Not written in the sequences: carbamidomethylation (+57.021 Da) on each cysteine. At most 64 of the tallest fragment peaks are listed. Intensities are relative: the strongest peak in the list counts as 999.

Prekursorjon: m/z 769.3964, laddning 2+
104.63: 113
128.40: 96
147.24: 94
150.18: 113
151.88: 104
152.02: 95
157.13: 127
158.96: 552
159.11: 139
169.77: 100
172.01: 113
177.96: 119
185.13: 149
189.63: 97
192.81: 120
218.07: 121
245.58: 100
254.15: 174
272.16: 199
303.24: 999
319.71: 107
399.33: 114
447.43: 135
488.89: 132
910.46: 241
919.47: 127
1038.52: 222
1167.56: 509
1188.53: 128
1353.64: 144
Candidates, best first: {"LASVEQTYQELTR": "90%"}
Modifications: none; Calculated monoisotopic mass: 1536.7784 Da; Matched intensity: 29%; Taxon: Synechocystis sp.; Stretches of unproven order: L1-A2, T7-R13
What each peak is:
y9	1167.56
y7	910.46
y8	1038.52
b3	272.16
b3-H2O	254.15
b2	185.13
a2	157.13

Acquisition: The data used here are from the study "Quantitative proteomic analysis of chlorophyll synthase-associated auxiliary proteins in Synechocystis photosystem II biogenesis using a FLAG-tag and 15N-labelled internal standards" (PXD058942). The origin of the sample is Synechocystis sp. PCC 6803. The study examines how chlorophyll synthase (ChlG) associates with Ycf39 and the high-light-inducible proteins HliC and HliD during photosystem II biogenesis in Synechocystis. FLAG-tagged ChlG complexes were pulled down from thylakoid membranes and quantified by mass spectrometry against 15N-labelled artificial protein standards. The deposited runs are two replicate pulldowns from the HliC knock-out strain after a shift to high light. Sample conditions: strain: FLAG-ChlG/ΔchlG/ΔhliC; genotype: FLAG-tagged ChlG, chlG deletion, hliC knockout; material: thylakoid membranes; treatment: high light (300 µmol photons m-2 s-1); time: 2 h high light; medium: BG11; extract: anti-FLAG pulldown of FLAG-ChlG complexes. The sample was digested using trypsin. The instrument in this experiment was Q Exactive HF.